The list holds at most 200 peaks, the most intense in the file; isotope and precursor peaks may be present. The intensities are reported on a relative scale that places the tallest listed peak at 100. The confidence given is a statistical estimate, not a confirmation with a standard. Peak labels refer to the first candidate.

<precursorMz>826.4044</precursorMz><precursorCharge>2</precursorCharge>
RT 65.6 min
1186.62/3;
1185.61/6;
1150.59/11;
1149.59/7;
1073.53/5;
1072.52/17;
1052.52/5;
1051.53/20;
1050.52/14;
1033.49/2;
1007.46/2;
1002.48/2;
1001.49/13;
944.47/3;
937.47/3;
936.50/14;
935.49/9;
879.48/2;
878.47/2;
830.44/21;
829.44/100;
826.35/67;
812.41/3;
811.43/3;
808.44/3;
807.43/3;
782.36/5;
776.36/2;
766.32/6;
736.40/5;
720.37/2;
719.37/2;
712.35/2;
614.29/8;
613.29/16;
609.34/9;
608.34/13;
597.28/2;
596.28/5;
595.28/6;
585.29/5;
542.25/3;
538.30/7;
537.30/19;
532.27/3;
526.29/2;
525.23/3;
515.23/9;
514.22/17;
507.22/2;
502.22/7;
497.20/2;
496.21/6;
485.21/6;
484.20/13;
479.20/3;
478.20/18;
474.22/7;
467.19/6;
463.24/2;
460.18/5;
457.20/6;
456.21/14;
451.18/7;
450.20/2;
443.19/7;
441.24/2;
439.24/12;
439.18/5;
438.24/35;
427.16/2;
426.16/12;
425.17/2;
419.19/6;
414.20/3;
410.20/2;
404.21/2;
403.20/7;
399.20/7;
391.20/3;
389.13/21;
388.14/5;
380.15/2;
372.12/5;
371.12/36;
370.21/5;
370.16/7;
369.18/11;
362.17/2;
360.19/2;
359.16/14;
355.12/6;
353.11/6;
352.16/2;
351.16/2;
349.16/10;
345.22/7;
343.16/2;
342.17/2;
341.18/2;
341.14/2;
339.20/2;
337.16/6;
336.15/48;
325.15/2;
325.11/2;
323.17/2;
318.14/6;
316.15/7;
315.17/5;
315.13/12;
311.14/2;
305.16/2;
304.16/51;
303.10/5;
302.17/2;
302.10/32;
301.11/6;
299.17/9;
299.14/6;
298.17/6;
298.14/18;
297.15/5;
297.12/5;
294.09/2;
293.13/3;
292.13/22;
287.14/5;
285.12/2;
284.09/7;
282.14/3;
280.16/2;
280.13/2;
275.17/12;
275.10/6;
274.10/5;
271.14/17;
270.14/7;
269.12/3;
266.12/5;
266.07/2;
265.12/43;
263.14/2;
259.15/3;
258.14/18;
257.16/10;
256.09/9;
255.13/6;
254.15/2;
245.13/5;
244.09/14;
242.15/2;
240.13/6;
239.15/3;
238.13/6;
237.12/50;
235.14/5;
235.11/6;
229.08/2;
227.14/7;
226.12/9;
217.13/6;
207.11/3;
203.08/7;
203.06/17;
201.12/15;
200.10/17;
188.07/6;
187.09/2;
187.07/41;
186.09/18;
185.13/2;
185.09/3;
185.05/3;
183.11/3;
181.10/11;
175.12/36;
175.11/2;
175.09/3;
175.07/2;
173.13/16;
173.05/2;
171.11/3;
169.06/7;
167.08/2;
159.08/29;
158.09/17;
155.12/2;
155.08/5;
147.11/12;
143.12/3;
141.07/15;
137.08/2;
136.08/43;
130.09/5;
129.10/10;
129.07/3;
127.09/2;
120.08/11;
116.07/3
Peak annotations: 175.12: y1, 304.16: y2, 419.19: y3, 532.27: y4, 829.44: y7, 944.47: y8, 1001.49: y9, 1072.52: y10, 1185.61: y11, 265.12: b2, 336.15: b3, 467.19: b4, 1007.46: b10, 158.09: y1-NH3, 287.14: y2-NH3, 811.43: y7-H2O, 812.41: y7-NH3, 318.14: b3-H2O, 237.12: a2, 242.15: int LAG, 244.09: int AGD, 280.16: int PSI-H2O, 298.17: int PSI, 341.14: int AGDP, 526.29: int PSILD, 136.08: Imm-Y, 137.08: Imm-Y 13C, 238.13: a2 13C, 266.12: b2 13C, 337.16: b3 13C, 830.44: y7 13C, 1002.48: y9 13C, 1073.53: y10 13C
Assignment: TYAMLAGDPSILDER
Confidence in the match: high, 99%
Also possible: -
Modifications: none; Formula: C71H114N18O25S; Measured neutral mass: 1650.794 Da; Termini: one end was not made by the enzyme

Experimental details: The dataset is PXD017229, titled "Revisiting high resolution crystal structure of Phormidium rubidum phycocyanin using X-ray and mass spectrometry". Species sampled: Phormidium rubidum A09DM. Acetone-precipitated pure phycocyanin, urea, TCEP reduction, iodoacetamide alkylation, Trypsin/Lys-C digestion; nano C18 reversed-phase LC, Q Exactive Plus data-dependent MS/MS with stepped collision energy. Conditions of this sample: strain: A09DM; material: purified phycocyanin; extract: Trypsin/Lys-C digest. Digest: trypsin.